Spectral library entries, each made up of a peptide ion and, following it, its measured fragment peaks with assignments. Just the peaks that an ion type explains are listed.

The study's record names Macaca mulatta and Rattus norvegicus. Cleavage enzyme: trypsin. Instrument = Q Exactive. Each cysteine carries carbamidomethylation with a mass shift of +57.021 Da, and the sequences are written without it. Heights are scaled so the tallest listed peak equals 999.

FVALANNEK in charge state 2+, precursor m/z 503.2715
[72.081]=567 (imm. V)
[84.045]=132 (imm. E-H2O)
[84.081]=270 (imm. K-NH3)
[86.097]=349 (imm. L/I)
[87.056]=26 (imm. N)
[102.055]=110 (imm. E)
[120.081]=935 (imm. F)
[129.102]=340 (y1-H2O)
[130.086]=106 (y1-NH3)
[147.112]=224 (y1)
[157.133]=68 (int. AL-CO)
[158.092]=25 (int. AN-CO)
[185.128]=60 (int. AL)
[186.087]=24 (int. AN)
[219.149]=999 (a2)
[244.092]=44 (int. NE)
[247.143]=328 (b2)
[256.166]=25 (int. ALA)
[258.144]=60 (y2-H2O)
[276.155]=44 (y2)
[318.181]=87 (b3)
[390.200]=83 (y3)
[429.170]=23 (int. ANNE)
[558.245]=40 (y5-NH3)
[575.277]=283 (y5)
[688.364]=147 (y6)
[742.368]=70 (y7-NH3)
[759.397]=579 (y7)
[858.461]=50 (y8)
Match confidence: high